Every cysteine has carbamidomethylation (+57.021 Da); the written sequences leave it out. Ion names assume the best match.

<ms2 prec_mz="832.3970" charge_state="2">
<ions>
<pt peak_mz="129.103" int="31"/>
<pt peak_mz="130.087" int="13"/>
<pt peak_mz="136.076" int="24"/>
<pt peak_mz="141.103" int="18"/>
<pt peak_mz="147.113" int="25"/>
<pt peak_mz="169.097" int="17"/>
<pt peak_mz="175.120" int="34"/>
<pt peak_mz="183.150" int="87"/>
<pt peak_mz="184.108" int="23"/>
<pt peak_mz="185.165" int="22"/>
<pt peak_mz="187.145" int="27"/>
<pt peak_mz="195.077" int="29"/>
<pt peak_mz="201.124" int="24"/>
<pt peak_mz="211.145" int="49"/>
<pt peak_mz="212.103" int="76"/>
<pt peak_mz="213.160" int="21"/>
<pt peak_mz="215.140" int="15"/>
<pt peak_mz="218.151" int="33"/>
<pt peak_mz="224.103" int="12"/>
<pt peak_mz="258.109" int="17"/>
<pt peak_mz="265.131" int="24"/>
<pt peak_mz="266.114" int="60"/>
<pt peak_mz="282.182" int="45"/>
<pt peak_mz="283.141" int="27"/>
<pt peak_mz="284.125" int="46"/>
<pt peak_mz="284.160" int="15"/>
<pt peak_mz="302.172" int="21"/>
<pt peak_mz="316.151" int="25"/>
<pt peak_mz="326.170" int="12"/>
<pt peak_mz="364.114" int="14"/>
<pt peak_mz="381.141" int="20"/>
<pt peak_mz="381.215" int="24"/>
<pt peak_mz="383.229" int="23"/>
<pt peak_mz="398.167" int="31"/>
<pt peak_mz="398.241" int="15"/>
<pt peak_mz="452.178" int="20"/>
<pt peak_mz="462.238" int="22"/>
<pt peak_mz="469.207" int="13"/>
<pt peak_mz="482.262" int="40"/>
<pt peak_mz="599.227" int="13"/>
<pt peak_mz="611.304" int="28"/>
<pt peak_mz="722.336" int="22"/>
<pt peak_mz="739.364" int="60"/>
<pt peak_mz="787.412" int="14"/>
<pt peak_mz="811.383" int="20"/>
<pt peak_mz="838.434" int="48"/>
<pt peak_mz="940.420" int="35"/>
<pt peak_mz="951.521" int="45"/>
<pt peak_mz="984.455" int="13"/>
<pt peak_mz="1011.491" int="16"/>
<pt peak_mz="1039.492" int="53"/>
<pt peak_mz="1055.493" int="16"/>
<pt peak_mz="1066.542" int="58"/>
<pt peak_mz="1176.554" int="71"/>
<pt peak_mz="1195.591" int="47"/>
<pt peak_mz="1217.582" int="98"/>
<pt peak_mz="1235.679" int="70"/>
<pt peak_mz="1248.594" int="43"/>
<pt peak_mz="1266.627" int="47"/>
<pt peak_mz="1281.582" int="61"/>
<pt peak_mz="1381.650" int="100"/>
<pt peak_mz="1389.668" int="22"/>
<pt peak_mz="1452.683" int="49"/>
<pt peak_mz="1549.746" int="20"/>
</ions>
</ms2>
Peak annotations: y(1) 147.113, y(2) 218.151, y(3) 381.215, y(4) 482.262, y(5) 611.304, y(6) 739.364, y(7) 838.434, y(8) 951.521, y(9) 1066.542, y(10) 1195.591, y(11) 1266.627, y(12) 1381.650, y(13) 1452.683, y(14) 1549.746, b(2) 212.103, b(3) 283.141, b(4) 398.167, b(5) 469.207, y(1)-H2O 129.103, y(1)-NH3 130.087, y(2)-NH3 201.124, y(6)-NH3 722.336, b(2)-NH3 195.077, b(3)-H2O 265.131, b(3)-NH3 266.114, b(4)-NH3 381.141, b(5)-NH3 452.178, a(2) 184.108, internal-PA-CO 141.103, internal-PA 169.097, internal-LV-CO 185.165, internal-LV 213.160, internal-QE 258.109, internal-PAD 284.125, imm(Y) 136.076
Best match: NPADAEDLVQETYAK (secure)
PTMs: none | Calculated monoisotopic mass: 1662.7737 Da | Mass error: +3.5 ppm | Cleavages seen: 14 of 14 | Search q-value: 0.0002 | Source protein: RNA polymerase sigma factor (sigR, A0ABY3YZK6) | Residues: 109-123 | Precursor neutral mass: 1662.779 Da | Order not shown by the fragments: none

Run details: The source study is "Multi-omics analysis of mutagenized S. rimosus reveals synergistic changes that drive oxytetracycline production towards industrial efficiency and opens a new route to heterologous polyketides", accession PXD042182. The sample derives from Streptomyces rimosus subsp. rimosus. Conditions of this sample: material: cells. Digested with trypsin. MS instrument: Q Exactive HF. Fragments with a clear isotope pattern were recalculated as singly charged ions.